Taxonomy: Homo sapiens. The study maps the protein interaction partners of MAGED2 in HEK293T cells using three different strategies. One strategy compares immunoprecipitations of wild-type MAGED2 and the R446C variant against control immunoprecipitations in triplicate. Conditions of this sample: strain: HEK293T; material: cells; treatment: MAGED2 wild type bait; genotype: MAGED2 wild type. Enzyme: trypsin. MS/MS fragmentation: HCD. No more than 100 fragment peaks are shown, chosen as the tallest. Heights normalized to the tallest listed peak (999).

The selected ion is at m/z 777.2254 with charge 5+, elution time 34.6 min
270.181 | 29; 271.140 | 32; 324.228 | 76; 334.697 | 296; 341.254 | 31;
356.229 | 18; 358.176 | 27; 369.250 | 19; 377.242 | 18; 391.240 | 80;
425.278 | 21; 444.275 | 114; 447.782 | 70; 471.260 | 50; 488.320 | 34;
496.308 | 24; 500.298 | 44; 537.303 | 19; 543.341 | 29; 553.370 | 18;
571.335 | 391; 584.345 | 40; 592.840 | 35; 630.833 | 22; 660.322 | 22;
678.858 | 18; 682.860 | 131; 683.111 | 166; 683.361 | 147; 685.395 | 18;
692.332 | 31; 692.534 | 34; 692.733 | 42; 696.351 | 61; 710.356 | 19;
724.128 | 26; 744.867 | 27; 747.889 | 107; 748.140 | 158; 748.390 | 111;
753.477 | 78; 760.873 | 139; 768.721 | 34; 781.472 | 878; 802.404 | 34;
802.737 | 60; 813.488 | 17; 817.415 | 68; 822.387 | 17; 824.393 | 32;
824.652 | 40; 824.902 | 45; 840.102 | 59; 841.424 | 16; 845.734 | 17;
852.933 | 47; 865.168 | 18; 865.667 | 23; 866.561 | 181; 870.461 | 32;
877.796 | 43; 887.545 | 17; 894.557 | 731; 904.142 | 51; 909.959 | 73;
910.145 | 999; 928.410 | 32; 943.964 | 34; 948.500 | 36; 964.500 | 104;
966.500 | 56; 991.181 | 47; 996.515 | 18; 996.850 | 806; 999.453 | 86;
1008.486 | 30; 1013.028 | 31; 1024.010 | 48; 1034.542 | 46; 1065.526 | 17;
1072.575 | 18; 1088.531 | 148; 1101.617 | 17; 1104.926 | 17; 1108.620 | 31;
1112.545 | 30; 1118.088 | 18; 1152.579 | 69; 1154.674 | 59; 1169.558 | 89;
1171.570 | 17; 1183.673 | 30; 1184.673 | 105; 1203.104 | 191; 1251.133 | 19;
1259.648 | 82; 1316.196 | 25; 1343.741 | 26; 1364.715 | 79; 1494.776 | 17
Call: RFPVAPLIPYPLITKEDINAIEMEEDKRDLISR (99%)
Mods: none | Molecular formula: C175H285N45O52S | Monoisotopic mass: 3881.0761 Da | Backbone bonds with an ion: 22 of 32 | Precursor neutral mass: 3881.091 Da | Residues whose order the peaks leave open: R1-V4, E24-D26, K27-D29, L30-R33
Interpreted peaks:
* 910.145 = y(23)+++
* 781.472 = b(7)
* 996.850 = y(25)+++
* 894.557 = b(8)
* 571.335 = b(5)
* 334.697 = b(6)++
* 1203.104 = y(20)++
* 866.561 = a(8)
* 1088.531 = y(18)++
* 760.873 = y(12)++
* 444.275 = y(7)++
* 964.500 = y(24)+++
* 1259.648 = y(21)++
* 391.240 = b(7)++
* 1364.715 = y(23)++
* 753.477 = a(7)
* 324.228 = internal PLI
* 909.959 = y(15)++
* 447.782 = b(8)++
* 1152.579 = y(19)++
* 817.415 = y(13)++
* 696.351 = y(11)++
* 802.737 = y(20)+++ iso1
* 1154.674 = b(10)
* 840.102 = y(21)+++
* 966.500 = y(16)++
* 471.260 = internal IPYP
* 1024.010 = y(17)++
* 852.933 = y(14)++
* 1034.542 = y(26)+++
* 500.298 = b(4)
* 877.796 = y(22)+++
* 584.345 = internal PLIPY
* 802.404 = y(20)+++
* 488.320 = y(4)
* 768.721 = y(19)+++
* 543.341 = a(5)
* 358.176 = internal PYP
* 1316.196 = y(22)++
* 496.308 = b(9)++
* 630.833 = y(10)++
* 425.278 = internal PLIT
* 1251.133 = y(21)-NH3++
* 553.370 = internal PLITK
* 685.395 = internal PYPLIT
* 887.545 = y(7)
* 1494.776 = y(25)++